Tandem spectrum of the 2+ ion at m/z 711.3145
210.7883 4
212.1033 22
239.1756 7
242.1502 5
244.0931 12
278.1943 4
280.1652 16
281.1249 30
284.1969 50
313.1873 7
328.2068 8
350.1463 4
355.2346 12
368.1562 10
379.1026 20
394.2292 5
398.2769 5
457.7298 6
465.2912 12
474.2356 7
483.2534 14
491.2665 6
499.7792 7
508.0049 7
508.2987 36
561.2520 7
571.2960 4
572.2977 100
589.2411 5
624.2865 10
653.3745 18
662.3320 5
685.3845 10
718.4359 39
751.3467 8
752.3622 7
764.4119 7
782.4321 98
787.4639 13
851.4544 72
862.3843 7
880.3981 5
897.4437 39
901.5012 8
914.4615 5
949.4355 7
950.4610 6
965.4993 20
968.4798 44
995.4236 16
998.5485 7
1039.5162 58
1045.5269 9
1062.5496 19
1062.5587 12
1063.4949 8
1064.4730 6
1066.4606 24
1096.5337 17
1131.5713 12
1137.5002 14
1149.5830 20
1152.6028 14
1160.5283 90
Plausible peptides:
#1 SSSPNS[+79.9663]PLPM[+15.9949]FR[+6.0201] (0.99)
Modified residues: phosphorylation on S6, oxidation on M10 and a heavy SILAC label on R12
Chemical formula: C51[13C]6H91N16O22PS
Precursor error: -0.6 ppm
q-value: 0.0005
Protein match: C-myc promoter-binding protein (DENND4A, Q7Z401)
Taxon: Homo sapiens
Order not fixed by the main ion series: P9-M10, F11-R12
Annotated peaks:
210.7883 4 ?
212.1033 22 int(PN)
239.1756 7 ?
242.1502 5 ?
244.0931 12 b3-H2O
278.1943 4 ?
280.1652 16 ?
281.1249 30 ?
284.1969 50 ?
313.1873 7 ?
328.2068 8 y2
350.1463 4 ?
355.2346 12 ?
368.1562 10 ?
379.1026 20 int(PNS[+79.9663])
394.2292 5 ?
398.2769 5 ?
457.7298 6 ?
465.2912 12 ?
474.2356 7 ?
483.2534 14 y8-H3PO4 2+
491.2665 6 ?
499.7792 7 ?
508.0049 7 ?
508.2987 36 y4-CH4SO
561.2520 7 ?
571.2960 4 ?
572.2977 100 y4
589.2411 5 int(PNS[+79.9663]PL)
624.2865 10 y10 2+
653.3745 18 ?
662.3320 5 prec-H3PO4 2+
685.3845 10 y5
718.4359 39 y6-CH4SO
751.3467 8 ?
752.3622 7 b8-H3PO4
764.4119 7 ?
782.4321 98 y6
787.4639 13 ?
851.4544 72 y7-H3PO4
862.3843 7 ?
880.3981 5 ?
897.4437 39 ?
901.5012 8 ?
914.4615 5 ?
949.4355 7 y7
950.4610 6 ?
965.4993 20 y8-H3PO4
968.4798 44 ?
995.4236 16 ?
998.5485 7 ?
1039.5162 58 ?
1045.5269 9 ?
1062.5496 19 y9-H3PO4
1062.5587 12 ?
1063.4949 8 y8
1064.4730 6 ?
1066.4606 24 ?
1096.5337 17 y9-CH4SO
1131.5713 12 ?
1137.5002 14 ?
1149.5830 20 y10-H3PO4
1152.6028 14 ?
1160.5283 90 y9

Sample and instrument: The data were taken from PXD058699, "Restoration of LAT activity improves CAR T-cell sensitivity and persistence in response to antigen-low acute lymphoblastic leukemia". Organism: Homo sapiens. Digest: trypsin. MS/MS acquired on Q Exactive HF-X. Fragment peaks have been charge-reduced to 1+ wherever their charge could be determined.